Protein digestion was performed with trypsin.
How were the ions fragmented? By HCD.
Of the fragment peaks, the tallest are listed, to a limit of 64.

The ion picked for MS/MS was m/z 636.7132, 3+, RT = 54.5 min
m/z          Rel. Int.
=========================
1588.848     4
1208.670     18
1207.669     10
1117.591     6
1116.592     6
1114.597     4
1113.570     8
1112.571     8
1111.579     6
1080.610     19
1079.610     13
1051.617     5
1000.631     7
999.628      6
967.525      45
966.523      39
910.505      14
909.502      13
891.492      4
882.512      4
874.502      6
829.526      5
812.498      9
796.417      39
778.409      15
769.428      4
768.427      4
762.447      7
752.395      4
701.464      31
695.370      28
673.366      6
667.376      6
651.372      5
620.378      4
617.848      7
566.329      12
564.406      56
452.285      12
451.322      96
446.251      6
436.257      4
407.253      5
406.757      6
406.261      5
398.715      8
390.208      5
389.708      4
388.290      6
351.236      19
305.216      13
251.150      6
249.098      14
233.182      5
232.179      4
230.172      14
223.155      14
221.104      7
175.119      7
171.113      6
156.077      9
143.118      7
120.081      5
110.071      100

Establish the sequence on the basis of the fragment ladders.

The precursor, m/z 636.7132 with charge state 3+, has neutral mass 1907.118 Da.

Stepping through the y ions from the C-terminus, beginning from water plus a proton (19.018):
y1 451.322: +432.304 = K(+304.21)
y2 564.406: +113.084 = L/I
y3 701.464: +137.058 = H
y4 829.526: +128.062 = Q
y6 999.628: +170.102 = a gap that fits A + V, or G + L/I (order open)
Final y -> MH+: 908.50 = a gap of unknown composition

Beginning at a proton (1.007), read the b ions from the N-terminus:
b1 452.285: +451.278 = F with the terminal +304.21
b2 566.329: +114.044 = N
b3 695.370: +129.041 = E
b4 796.417: +101.047 = T
b5 909.502: +113.085 = L/I
b6 966.523: +57.021 = G
b7 1079.610: +113.087 = L/I
b8 1207.669: +128.059 = Q
From: last b ion; to: whole peptide (MH+ - H2O); difference: 682.45 = a gap of unknown composition

The spectrum is assigned to (tmtpro)-FNETIGLQHIK(tmtpro), calculated mass 1907.113 Da. The ladders do not distinguish L from I.

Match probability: 99%
Annotation: [(110.071, "immonium H"), (120.081, "immonium F"), (143.118, "IG-CO internal"), (171.113, "IG internal"), (223.155, "HI-CO internal"), (251.150, "HI internal"), (305.216, "intact tag"), (351.236, "y3²⁺"), (451.322, "y1"), (452.285, "b1"), (564.406, "y2"), (566.329, "b2"), (667.376, "a3"), (695.370, "b3"), (701.464, "y3"), (768.427, "a4"), (778.409, "b4-H2O"), (796.417, "b4"), (812.498, "y4-NH3"), (829.526, "y4"), (891.492, "b5-H2O"), (909.502, "b5"), (910.505, "b5 13C"), (966.523, "b6"), (967.525, "b6 13C"), (999.628, "y6"), (1000.631, "y6 13C"), (1051.617, "a7"), (1079.610, "b7"), (1207.669, "b8")]